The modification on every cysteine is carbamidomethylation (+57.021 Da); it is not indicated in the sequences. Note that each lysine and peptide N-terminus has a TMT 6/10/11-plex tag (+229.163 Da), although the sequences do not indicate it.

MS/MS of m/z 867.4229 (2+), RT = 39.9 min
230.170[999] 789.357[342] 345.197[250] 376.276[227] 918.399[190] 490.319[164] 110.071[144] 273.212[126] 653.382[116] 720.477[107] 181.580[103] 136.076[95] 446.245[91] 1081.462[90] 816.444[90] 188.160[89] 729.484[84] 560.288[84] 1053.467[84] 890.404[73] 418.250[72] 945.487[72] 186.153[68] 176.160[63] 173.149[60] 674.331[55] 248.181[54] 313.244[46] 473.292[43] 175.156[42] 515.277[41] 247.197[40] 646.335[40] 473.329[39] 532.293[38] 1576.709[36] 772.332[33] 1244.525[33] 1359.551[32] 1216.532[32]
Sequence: DTNNDEYYNK
Probability: 99%
Modifications: only the fixed ones
Share of listed intensity explained: 74%
Species: Plasmodium falciparum
Observed mass: 1732.831 Da
Labelled peaks:
ion	m/z
intact tag	230.170
b5	789.357
b1	345.197
y1	376.276
b6	918.399
y2	490.319
y3	653.382
Y immonium	136.076
b2	446.245
b7	1081.462
y4	816.444
b3	560.288
a7	1053.467
a6	890.404
a2	418.250
y5	945.487
b4	674.331
y2-NH3	473.292
a4	646.335
a3	532.293
b5-NH3	772.332
b8	1244.525
a8	1216.532

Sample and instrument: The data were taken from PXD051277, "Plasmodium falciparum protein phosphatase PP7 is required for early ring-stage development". The sample originates from Plasmodium falciparum 3D7. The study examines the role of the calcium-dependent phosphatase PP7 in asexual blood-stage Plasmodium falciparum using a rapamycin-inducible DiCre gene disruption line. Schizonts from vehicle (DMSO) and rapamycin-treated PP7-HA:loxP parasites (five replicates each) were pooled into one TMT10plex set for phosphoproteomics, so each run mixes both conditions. Sample details: strain: 3D7 DiCre PP7-HA:loxP; material: schizonts (saponin-lysed parasite pellet); medium: RPMI 1640 with Albumax II in human erythrocytes; extract: SMOAC phosphopeptide enrichment, basic reversed-phase fractionation; tmt channels: vehicle (DMSO) vs rapamycin-induced PP7 disruption, 5 each; fraction: fraction 4. Digest: trypsin. Fragmentation was carried out by HCD, with Orbitrap Eclipse as the instrument.